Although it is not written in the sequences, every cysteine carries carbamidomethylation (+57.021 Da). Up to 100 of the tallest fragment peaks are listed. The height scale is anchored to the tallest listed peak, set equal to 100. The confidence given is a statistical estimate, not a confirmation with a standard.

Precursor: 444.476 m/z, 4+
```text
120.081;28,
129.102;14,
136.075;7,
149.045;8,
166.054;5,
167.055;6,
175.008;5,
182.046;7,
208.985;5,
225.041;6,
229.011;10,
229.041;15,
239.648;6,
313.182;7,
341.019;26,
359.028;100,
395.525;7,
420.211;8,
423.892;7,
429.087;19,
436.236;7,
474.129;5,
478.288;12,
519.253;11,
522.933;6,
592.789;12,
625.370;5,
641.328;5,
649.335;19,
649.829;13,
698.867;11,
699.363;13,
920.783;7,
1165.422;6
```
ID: KYREWHHFLVVNM[Oxidation]
Probability correct: 0.90
Competing matches: none in contention
Elemental formula: C83H119N23O19S; Explained intensity: 26%; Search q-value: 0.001; From protein: Phosphatidylethanolamine-binding protein 1 (PEBP1, P30086); Protein positions: 80-92; Measured neutral mass: 1773.875 Da; Residues the ladder does not order: K1-H7, V11-N12
Fragment annotation:
120.081: immonium F
136.075: immonium Y
166.054: y1
395.525: b8 3+
519.253: b7 2+
592.789: b8 2+
649.335: b9 2+
698.867: b10 2+
699.363: b10 2+ iso1

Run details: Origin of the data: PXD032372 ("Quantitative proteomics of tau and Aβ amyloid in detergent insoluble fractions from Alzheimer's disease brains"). Sample source (organism): Homo sapiens. Sample conditions: material: frontal cortex; clinical group: Alzheimer's disease. The digesting enzyme was Lys-N. Spectra were recorded on Orbitrap Eclipse using HCD fragmentation.